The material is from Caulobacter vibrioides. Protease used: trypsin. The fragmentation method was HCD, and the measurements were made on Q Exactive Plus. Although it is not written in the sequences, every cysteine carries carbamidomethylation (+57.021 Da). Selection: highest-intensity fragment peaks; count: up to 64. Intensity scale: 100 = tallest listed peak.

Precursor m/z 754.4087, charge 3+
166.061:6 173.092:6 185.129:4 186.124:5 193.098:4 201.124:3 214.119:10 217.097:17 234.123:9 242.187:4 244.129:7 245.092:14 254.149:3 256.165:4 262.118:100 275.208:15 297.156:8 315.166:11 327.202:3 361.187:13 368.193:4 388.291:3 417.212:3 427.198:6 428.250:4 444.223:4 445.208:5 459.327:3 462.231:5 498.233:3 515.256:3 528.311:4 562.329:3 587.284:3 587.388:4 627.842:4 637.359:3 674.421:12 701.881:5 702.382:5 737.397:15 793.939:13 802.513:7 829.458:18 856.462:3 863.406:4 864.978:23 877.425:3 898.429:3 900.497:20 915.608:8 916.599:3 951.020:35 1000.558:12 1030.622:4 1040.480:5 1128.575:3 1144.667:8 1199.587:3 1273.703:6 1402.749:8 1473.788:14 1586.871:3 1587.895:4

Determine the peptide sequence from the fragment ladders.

In neutral form, the 3+ precursor at m/z 754.4087 has a mass of 2260.204 Da.

y-ion ladder, read starting at the C-terminus, from H2O plus a proton (19.018):
y2 275.208: +256.190 = a gap consistent with K + K
y3 388.291: +113.083 = L/I
y4 459.327: +71.036 = A
y 587.388: +128.061 = perhaps Q, or A + G (order unknown)
y 674.421: +87.033 = S
y 802.513: +128.092 = K
y 915.608: +113.095 = L/I
y 1030.622: +115.014 = D
y 1144.667: +114.045 = N
y 1273.703: +129.036 = E
y 1402.749: +129.046 = E
y 1473.788: +71.039 = A
y 1586.871: +113.083 = L/I
Gap from the last y ion to MH+: 674.34 = residues left unassigned

b series, N-terminal residue first, counted from a proton (1.007):
b2 262.118: +261.111 = perhaps F + N (order unknown)
b3 361.187: +99.069 = V
b4 462.231: +101.044 = T

Joining the ladders at b 462.231 and y 1586.871: 213.12 = perhaps G + R, or N + V (order unknown)

These singly charged ions give only part of the sequence: [gap 261.111]VT[gap 213.12]LAEENDLKS[gap 128.061]AL[gap 256.190]. Leu and Ile weigh the same, so both are written L.

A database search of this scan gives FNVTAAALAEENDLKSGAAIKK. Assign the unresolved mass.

- FN: calculated 261.111, observed 261.111
- AAA: calculated 213.111, observed 213.12
- GA: calculated 128.059, observed 128.061
- KK: calculated 256.190, observed 256.190
Peptide mass: 2260.206 Da (calculated).

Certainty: 0.99
Fragment matches: 275.208 = y2 | 388.291 = y3 | 459.327 = y4 | 587.388 = y6 | 674.421 = y7 | 802.513 = y8 | 915.608 = y9 | 1030.622 = y10 | 1144.667 = y11 | 1273.703 = y12 | 637.359 = y12^2+ | 1402.749 = y13 | 701.881 = y13^2+ | 1473.788 = y14 | 737.397 = y14^2+ | 1586.871 = y15 | 793.939 = y15^2+ | 829.458 = y16^2+ | 864.978 = y17^2+ | 900.497 = y18^2+ | 951.020 = y19^2+ | 1000.558 = y20^2+ | 262.118 = b2 | 361.187 = b3 | 462.231 = b4 | 856.462 = y17-NH3^2+ | 245.092 = b2-NH3 | 444.223 = b4-H2O | 445.208 = b4-NH3 | 515.256 = b5-H2O | 587.284 = b6-NH3 | 234.123 = a2 | 173.092 = TA internal | 185.129 = AL internal | 186.124 = NV-CO internal | 201.124 = VT internal | 214.119 = NV internal | 242.187 = LK internal | 244.129 = TAA internal | 256.165 = AAL internal | 297.156 = NVT-H2O internal | 315.166 = NVT internal | 327.202 = AAAL internal | 702.382 = y13^2+ 13C